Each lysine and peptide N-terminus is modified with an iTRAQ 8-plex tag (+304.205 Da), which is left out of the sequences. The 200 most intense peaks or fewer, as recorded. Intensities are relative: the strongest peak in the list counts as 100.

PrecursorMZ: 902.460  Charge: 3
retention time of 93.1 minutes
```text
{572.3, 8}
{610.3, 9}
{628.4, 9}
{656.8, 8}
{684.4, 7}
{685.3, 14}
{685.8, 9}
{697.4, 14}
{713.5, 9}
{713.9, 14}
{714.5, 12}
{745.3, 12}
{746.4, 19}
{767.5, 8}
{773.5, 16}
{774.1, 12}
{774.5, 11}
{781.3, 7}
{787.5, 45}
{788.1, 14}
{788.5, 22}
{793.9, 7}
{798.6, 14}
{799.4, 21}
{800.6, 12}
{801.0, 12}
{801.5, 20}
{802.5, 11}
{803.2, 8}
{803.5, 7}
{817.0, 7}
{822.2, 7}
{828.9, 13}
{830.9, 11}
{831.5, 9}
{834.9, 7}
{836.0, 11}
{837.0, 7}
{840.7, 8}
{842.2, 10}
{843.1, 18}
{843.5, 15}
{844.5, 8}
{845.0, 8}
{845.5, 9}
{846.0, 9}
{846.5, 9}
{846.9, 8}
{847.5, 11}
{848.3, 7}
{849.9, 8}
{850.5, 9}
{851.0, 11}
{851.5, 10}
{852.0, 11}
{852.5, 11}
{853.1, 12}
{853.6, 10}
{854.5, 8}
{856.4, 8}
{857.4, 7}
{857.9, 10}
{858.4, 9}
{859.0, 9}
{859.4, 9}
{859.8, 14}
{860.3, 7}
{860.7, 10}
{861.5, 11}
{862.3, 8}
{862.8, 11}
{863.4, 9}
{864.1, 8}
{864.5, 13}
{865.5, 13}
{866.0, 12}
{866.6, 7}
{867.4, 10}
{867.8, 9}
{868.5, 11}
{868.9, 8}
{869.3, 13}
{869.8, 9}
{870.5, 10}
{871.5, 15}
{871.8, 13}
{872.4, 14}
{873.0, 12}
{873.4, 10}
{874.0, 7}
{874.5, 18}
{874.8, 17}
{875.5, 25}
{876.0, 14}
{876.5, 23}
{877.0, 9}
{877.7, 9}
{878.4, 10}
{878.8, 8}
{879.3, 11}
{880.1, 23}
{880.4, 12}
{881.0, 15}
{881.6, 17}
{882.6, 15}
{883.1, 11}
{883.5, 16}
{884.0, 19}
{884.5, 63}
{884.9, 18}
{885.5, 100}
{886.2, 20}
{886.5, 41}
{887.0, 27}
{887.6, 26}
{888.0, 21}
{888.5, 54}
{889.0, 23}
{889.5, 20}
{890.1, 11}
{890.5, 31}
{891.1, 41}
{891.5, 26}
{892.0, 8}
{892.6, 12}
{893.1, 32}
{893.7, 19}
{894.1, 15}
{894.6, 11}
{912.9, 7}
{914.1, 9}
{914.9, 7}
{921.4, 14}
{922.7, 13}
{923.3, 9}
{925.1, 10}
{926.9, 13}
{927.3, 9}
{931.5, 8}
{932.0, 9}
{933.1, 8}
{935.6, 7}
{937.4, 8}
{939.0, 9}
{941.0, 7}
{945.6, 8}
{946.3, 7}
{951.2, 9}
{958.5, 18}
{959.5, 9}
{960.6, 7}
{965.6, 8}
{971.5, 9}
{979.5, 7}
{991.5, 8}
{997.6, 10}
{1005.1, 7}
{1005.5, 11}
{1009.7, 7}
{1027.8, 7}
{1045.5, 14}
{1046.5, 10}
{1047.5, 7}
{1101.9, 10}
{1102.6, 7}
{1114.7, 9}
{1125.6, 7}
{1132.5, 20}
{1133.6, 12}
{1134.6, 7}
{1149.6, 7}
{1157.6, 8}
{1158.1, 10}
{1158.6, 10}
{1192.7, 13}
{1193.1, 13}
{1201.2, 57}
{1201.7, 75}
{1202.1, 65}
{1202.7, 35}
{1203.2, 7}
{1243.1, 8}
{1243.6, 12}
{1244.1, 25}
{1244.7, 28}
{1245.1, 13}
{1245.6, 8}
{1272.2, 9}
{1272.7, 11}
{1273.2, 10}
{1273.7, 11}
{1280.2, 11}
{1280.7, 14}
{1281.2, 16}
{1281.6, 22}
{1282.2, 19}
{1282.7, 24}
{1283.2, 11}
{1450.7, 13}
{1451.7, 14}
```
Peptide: SSSKGSLGGGFSSGGFSGGSFSR
Match confidence: likely
Measured neutral mass: 2704.358 Da
Assigned peaks: 610.3 is y6, 697.4 is y7 or y15^2, 787.5 is b11^2, 931.5 is b15^2, 958.5 is y10, 959.5 is y10+i, 1005.1 is b16^2, 1045.5 is y11, 1046.5 is y11+i, 1125.6 is b6-NH3, 1132.5 is y12, 1133.6 is y12+i, 1450.7 is y16, 1451.7 is y16+i

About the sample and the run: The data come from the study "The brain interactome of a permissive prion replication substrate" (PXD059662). The sample originates from Mus musculus. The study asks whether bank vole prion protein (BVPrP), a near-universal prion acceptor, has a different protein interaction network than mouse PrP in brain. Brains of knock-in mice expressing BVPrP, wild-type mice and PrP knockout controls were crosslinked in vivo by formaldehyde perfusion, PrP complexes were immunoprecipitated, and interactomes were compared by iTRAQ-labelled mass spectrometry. Transcardiac 2% formaldehyde perfusion crosslinking; brain lysate immunoprecipitation with anti-PrP Fab (HuM-D18) beads; acid elution, TCEP reduction, 4-vinylpyridine alkylation, trypsin digestion, iTRAQ 8-plex labelling, C18 cleanup; LC-MS/MS on Orbitrap Fusion. Sample conditions: material: brain; treatment: in vivo formaldehyde crosslinking (transcardiac perfusion); extract: anti-PrP immunoprecipitation eluate (HuM-D18 Fab), tryptic peptides. The protease used was trypsin. Acquired on Orbitrap Fusion with CID. Expect fragment mass errors of up to 0.5 m/z.